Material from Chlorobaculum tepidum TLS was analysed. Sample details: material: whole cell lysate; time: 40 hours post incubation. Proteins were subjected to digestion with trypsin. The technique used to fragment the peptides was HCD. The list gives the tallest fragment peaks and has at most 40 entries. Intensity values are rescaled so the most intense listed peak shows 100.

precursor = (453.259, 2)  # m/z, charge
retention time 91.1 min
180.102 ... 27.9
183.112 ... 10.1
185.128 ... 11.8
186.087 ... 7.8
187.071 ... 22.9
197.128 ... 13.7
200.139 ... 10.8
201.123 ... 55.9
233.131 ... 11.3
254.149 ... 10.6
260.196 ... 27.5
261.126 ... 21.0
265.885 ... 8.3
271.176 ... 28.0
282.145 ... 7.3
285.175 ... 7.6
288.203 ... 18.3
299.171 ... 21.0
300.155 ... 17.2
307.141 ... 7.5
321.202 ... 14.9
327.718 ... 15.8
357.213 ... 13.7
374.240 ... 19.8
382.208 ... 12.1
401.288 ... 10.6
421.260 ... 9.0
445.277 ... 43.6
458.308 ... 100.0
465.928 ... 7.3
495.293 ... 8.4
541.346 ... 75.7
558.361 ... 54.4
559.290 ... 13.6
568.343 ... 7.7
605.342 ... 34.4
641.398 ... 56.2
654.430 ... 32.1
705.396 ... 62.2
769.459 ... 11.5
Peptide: SLM(ox)LANLK
Estimated probability: 0.99
Modifications: oxidation on M3; Explained intensity: 39%; Backbone bonds with an ion: 5 of 7; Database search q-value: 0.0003; Source protein: Alcohol dehydrogenase, zinc-containing (CT1275, Q8KCY2); Order not shown by the fragments: S1-L2, L7-K8
Peaks accounted for:
mz,ion
705.396,y_6
641.398,y_6-CH4SO
201.123,b_2
558.361,y_5
445.277,y_4
260.196,y_2
299.171,int LAN
374.240,y_3
357.213,y_3-NH3
183.112,b_2-H2O
421.260,prec-CH4SO 2+
Another precursor seems to contribute: ADLM(ox)GIIR, 2+, precursor 452.75. Ions: b_2 187.071, y_2 288.203, b_3 300.155, y_3 401.288, y_4 458.308, y_5 605.342